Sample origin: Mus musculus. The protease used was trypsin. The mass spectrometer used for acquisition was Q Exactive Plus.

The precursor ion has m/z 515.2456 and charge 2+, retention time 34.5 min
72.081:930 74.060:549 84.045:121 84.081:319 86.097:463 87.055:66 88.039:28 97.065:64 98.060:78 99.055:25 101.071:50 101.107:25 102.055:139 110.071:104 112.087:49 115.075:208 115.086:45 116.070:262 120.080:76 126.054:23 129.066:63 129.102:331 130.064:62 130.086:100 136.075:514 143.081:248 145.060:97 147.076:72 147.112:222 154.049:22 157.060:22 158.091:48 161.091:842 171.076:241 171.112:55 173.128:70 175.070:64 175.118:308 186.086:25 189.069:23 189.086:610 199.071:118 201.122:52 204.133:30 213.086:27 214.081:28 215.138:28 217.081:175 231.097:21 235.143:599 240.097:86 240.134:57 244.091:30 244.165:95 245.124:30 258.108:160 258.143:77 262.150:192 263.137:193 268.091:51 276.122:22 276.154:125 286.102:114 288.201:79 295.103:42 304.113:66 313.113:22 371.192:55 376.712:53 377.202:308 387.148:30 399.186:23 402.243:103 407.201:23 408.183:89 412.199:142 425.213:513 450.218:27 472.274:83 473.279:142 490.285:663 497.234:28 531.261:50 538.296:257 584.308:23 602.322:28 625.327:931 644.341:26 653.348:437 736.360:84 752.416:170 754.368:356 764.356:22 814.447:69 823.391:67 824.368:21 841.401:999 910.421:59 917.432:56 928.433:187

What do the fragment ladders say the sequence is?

Precursor record: m/z 515.2456 | charge 2+ | neutral mass 1028.477 Da.

y-ion ladder, read starting at the C-terminus, from H2O plus a proton (19.018):
y1 175.118: +156.100 = R
y2 262.150: +87.032 = S
y3 425.213: +163.063 = Y
y4 538.296: +113.083 = L/I
y5 625.327: +87.031 = S
y6 754.368: +129.041 = E
y7 841.401: +87.033 = S
y8 928.433: +87.032 = S
Last y ion to whole peptide (MH+): 101.05 = T

So the match is TSSESIYSR, and its mass works out to 1028.477 Da. Note that the steps do not separate L from I.

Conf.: 99%
Fragment matches:
- a1+, 74.060
- E-H2O immonium, 84.045
- L/I immonium, 86.097
- E immonium, 102.055
- R-NH3 immonium, 112.087
- Y immonium, 136.075
- internal SS-CO, 147.076
- internal SS-H2O, 157.060
- y1-NH3+, 158.091
- a2+, 161.091
- b2-H2O+, 171.076
- internal SI-CO, 173.128
- internal SS, 175.070
- y1+, 175.118
- b2+, 189.086
- internal SE-H2O, 199.071
- internal SI, 201.122
- internal SE, 217.081
- y2-NH3+, 245.124
- b3-H2O+, 258.108
- y2+, 262.150
- internal SSE-H2O, 286.102
- internal SSE, 304.113
- b4-H2O+, 387.148
- y3-H2O+, 407.201
- y3-NH3+, 408.183
- y7-H2O++, 412.199
- y3+, 425.213
- y4+, 538.296
- y5+, 625.327
- y6-H2O+, 736.360
- y6+, 754.368
- y7-H2O+, 823.391
- y7-NH3+, 824.368
- y7+, 841.401
- y8-H2O+, 910.421
- y8+, 928.433